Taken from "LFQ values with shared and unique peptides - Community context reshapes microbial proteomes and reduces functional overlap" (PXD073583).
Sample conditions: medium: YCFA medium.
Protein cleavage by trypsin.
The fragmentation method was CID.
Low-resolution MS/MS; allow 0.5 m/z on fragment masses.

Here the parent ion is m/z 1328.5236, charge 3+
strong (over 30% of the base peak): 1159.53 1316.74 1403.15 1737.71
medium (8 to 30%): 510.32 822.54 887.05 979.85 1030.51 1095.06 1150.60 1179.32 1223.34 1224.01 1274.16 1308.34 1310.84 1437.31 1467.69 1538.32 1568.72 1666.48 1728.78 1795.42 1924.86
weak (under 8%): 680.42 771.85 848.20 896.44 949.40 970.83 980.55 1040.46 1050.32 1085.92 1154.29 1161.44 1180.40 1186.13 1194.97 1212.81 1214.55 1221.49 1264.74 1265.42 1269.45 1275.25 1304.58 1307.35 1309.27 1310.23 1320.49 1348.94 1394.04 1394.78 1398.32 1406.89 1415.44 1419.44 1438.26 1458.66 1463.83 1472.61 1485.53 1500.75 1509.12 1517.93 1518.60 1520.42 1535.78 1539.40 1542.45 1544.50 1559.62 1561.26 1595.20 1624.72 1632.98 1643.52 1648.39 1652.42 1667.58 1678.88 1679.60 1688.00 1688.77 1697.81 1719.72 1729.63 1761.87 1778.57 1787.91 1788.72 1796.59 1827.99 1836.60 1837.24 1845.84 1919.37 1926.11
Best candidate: EETTEEETTEEETGAEETGEETGSEDNGSSEAVTDM(ox)K (0.99)
Precursor mass error: +2.2 ppm; Backbone bonds with an ion: 25 of 36; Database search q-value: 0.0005; Protein match: Basic membrane protein A (SAMN02745229_00491, A0A1M5T516); Organism: Butyrivibrio fibrisolvens; Order not shown by the fragments: E1-E5, G19-E20, G28-S29, S30-A32, T34-K37
Fragment matches:
- 510.32: y4+
- 822.54: y16++
- 848.20: b7+
- 887.05: y17++
- 896.44: y8+
- 949.40: b8+
- 979.85: y19++
- 1030.51: y20++
- 1040.46: y10+
- 1050.32: b9+
- 1095.06: y21++
- 1150.60: y22-H2O++
- 1154.29: y11+
- 1159.53: y22++
- 1179.32: b10+
- 1180.40: b10+ iso1
- 1194.97: y23++
- 1221.49: b22++
- 1223.34: y24++
- 1269.45: y12+
- 1274.16: y25++
- 1308.34: b11+
- 1309.27: b11+ iso1
- 1398.32: y13+
- 1403.15: y27++
- 1415.44: b26++
- 1437.31: b12+
- 1438.26: b12+ iso1
- 1467.69: y28++
- 1472.61: b27++
- 1485.53: y14+
- 1517.93: y29++
- 1538.32: b13+
- 1539.40: b13+ iso1
- 1542.45: y15+
- 1544.50: b29++
- 1568.72: y30++
- 1632.98: y31++
- 1666.48: b15+
- 1667.58: b15+ iso1
- 1688.00: b32++
- 1697.81: y32++
- 1728.78: b33-H2O++
- 1737.71: b33++
- 1795.42: b16+
- 1796.59: b16+ iso1